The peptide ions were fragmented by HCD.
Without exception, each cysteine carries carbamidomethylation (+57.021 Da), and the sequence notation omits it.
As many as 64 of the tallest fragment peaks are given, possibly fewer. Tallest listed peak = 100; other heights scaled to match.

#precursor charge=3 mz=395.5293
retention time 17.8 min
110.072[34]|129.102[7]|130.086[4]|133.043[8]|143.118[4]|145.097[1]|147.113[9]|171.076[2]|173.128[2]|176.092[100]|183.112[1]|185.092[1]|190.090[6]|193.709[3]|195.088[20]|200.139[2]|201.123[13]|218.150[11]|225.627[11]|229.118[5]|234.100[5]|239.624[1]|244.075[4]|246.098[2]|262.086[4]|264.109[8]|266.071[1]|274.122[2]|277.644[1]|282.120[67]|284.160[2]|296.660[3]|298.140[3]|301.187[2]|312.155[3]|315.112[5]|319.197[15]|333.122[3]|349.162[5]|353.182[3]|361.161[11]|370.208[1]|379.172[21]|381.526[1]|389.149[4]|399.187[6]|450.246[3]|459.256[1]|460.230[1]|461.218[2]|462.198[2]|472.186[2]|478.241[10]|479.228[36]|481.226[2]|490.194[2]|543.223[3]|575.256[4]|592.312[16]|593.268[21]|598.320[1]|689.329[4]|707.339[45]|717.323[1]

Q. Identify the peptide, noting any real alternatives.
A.
1. HGSPVDICTAK [very strong, 99%]

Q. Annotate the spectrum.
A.
m/z 282.12: b3
m/z 707.34: y6
m/z 479.23: y4
m/z 110.07: immonium H
m/z 379.17: b4
m/z 593.27: b6
m/z 195.09: b2
m/z 592.31: y5
m/z 319.20: y3
m/z 201.12: y2-NH3
m/z 218.15: y2
m/z 361.16: b4-H2O
m/z 478.24: b5
m/z 147.11: y1
m/z 133.04: immonium C(cam)
m/z 264.11: b3-H2O
m/z 129.10: y1-H2O
m/z 190.09: b4^2
m/z 399.19: int SPVD
m/z 229.12: int DI
m/z 315.11: int CTA-H2O
m/z 244.08: int CT-H2O
m/z 689.33: y6-H2O
m/z 130.09: y1-NH3
m/z 389.15: int DIC
m/z 262.09: int CT
m/z 575.26: b6-H2O
m/z 312.16: int PVD
m/z 333.12: int CTA
m/z 296.66: y5^2
m/z 450.25: a5
m/z 284.16: int SPV
m/z 200.14: y2-H2O
m/z 461.22: y4-H2O
m/z 274.12: int IC
m/z 462.20: y4-NH3
m/z 301.19: y3-H2O
m/z 490.19: int DICT
m/z 185.09: int SP
m/z 239.62: b5^2
m/z 460.23: b5-H2O

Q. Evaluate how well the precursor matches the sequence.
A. The theoretical m/z is 395.5291, which gives an error of +0.4 ppm.

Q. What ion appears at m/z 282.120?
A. The peak at m/z 282.120 comes from b3, that is, the first 3 residues (HGS), charge 1+.

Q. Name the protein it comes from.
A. Antithrombin-III (SERPINC1, P01008), residues 33 to 43.